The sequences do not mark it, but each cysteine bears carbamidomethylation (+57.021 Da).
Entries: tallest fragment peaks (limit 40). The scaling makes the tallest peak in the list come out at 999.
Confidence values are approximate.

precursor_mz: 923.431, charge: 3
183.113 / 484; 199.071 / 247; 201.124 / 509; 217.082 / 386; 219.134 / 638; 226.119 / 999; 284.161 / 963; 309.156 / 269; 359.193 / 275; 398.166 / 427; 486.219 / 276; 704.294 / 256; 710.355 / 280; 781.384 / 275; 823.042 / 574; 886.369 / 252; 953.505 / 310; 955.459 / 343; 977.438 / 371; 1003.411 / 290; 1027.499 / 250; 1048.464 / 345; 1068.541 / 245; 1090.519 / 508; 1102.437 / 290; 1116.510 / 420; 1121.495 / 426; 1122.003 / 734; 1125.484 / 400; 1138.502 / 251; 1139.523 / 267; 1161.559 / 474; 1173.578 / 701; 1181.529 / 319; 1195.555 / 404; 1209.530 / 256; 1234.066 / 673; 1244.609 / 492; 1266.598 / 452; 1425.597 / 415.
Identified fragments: 183.113 is b2-18, 201.124 is b2, 219.134 is y2, 226.119 is internal PQ, 284.161 is b3-18, 359.193 is y4-18, 398.166 is internal PQGD, 823.042 is y24(3+), 953.505 is y9, 955.459 is y19(2+), 1003.411 is b10, 1116.510 is b11, 1121.495 is y22(2+), 1122.003 is y22(2+) iso1, 1173.578 is y11, 1234.066 is y24(2+), 1244.609 is y12, 1425.597 is b14
Candidate: LSTPQGDCSGLASEVAGYFDKVSSALS with a sodium ion in place of a proton (+21.982 Da) (unlocalised)
Match confidence: weak, 40%
Neutral mass: 2767.271 Da

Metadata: The protease here was trypsin. Data were collected on Q Exactive.